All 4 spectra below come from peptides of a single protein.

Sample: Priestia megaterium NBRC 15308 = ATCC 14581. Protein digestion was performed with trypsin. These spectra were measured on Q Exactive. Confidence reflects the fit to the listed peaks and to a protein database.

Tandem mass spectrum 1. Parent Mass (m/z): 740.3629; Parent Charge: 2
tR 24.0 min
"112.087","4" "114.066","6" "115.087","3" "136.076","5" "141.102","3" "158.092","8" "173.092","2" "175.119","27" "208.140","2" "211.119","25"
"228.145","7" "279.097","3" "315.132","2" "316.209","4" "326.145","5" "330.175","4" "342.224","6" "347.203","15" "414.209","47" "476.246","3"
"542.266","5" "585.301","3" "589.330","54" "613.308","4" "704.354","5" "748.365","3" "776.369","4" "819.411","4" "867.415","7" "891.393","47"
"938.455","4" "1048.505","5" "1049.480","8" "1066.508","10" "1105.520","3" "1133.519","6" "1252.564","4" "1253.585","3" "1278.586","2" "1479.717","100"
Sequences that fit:
1) ARADQAYDLETAR: 99%
Fragment ions:
m/z 175.119: y1
m/z 347.203: y3
m/z 476.246: y4
m/z 589.330: y5
m/z 704.354: y6
m/z 867.415: y7
m/z 938.455: y8
m/z 1066.508: y9
m/z 228.145: b2
m/z 414.209: b4
m/z 542.266: b5
m/z 613.308: b6
m/z 776.369: b7
m/z 891.393: b8
m/z 1133.519: b10
m/z 158.092: y1-NH3
m/z 330.175: y3-NH3
m/z 1048.505: y9-H2O
m/z 1049.480: y9-NH3
m/z 211.119: b2-NH3
m/z 1105.520: a10
m/z 1479.717: parent
m/z 173.092: int. TA
m/z 279.097: int. YD
m/z 315.132: int. ADQ
m/z 112.087: immonium R-NH3
m/z 136.076: immonium Y

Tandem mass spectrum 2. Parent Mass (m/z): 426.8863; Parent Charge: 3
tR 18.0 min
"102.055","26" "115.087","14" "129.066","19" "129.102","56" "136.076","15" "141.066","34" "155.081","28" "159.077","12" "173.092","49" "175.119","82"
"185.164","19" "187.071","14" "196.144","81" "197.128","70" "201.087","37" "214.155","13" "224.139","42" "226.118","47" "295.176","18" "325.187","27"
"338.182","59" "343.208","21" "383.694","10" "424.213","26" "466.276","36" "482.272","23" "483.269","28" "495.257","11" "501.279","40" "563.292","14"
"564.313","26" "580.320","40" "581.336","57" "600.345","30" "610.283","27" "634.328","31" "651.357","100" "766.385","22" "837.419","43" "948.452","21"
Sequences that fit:
1) QLAEADANKYR: 99%
Fragment ions:
m/z 175.119: y1
m/z 338.182: y2
m/z 466.276: y3
m/z 580.320: y4
m/z 651.357: y5
m/z 766.385: y6
m/z 383.694: y6²⁺
m/z 837.419: y7
m/z 563.292: y4-NH3
m/z 634.328: y5-NH3
m/z 948.452: y8-H2O
m/z 224.139: b2-H2O
m/z 295.176: b3-H2O
m/z 495.257: b5-H2O
m/z 610.283: b6-H2O
m/z 214.155: a2
m/z 159.077: int. AD-CO
m/z 173.092: int. AE-CO
m/z 187.071: int. AD
m/z 201.087: int. AE
m/z 102.055: immonium E
m/z 136.076: immonium Y

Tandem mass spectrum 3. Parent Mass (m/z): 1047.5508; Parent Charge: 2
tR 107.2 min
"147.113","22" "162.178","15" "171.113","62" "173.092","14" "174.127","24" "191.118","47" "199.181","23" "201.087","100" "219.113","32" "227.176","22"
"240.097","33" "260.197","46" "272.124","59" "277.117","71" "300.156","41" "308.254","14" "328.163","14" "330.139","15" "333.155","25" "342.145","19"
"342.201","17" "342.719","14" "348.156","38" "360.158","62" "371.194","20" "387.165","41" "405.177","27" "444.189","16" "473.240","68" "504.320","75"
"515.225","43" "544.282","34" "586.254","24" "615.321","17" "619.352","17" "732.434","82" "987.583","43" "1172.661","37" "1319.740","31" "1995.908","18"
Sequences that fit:
1) VAEAFEQFGQAAILDMIIK: 99%
Fragment ions:
m/z 147.113: y1
m/z 260.197: y2
m/z 504.320: y4
m/z 619.352: y5
m/z 732.434: y6
m/z 987.583: y9
m/z 1172.661: y11
m/z 1319.740: y12
m/z 171.113: b2
m/z 300.156: b3
m/z 371.194: b4
m/z 272.124: int. AEA
m/z 328.163: int. GQAA
m/z 333.155: int. QFG
m/z 342.201: int. ILD
m/z 348.156: int. EAF
m/z 360.158: int. LDM
m/z 387.165: int. FEQ-H2O
m/z 405.177: int. FEQ
m/z 473.240: int. ILDM

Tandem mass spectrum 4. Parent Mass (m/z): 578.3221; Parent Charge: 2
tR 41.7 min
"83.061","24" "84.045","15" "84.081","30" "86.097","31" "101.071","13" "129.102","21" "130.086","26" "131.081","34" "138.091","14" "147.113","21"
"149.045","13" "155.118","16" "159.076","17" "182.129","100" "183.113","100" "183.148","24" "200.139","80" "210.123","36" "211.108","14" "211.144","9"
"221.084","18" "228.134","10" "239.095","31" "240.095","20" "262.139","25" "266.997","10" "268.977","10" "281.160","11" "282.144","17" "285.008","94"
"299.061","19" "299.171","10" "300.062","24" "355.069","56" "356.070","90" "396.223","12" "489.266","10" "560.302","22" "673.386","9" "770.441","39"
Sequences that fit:
1) QVASPLANIDK: 99%
Fragment ions:
m/z 147.113: y1
m/z 262.139: y2
m/z 489.266: y4
m/z 560.302: y5
m/z 673.386: y6
m/z 770.441: y7
m/z 228.134: b2
m/z 299.171: b3
m/z 129.102: y1-H2O
m/z 130.086: y1-NH3
m/z 210.123: b2-H2O
m/z 211.108: b2-NH3
m/z 281.160: b3-H2O
m/z 282.144: b3-NH3
m/z 101.071: a1
m/z 200.139: a2
m/z 396.223: int. PLAN
m/z 84.045: immonium Q-NH3
m/z 84.081: immonium K-NH3
m/z 86.097: immonium L/I

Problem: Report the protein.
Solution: SPFH domain / Band 7 family protein (BG04_2120, A0A0B6AC21).

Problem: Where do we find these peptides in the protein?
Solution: ARADQAYDLETAR (268-280), QLAEADANKYR (341-351), VAEAFEQFGQAAILDMIIK (399-417), QVASPLANIDK (425-435).

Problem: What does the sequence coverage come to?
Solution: covered=54; length=509 residues; coverage=11%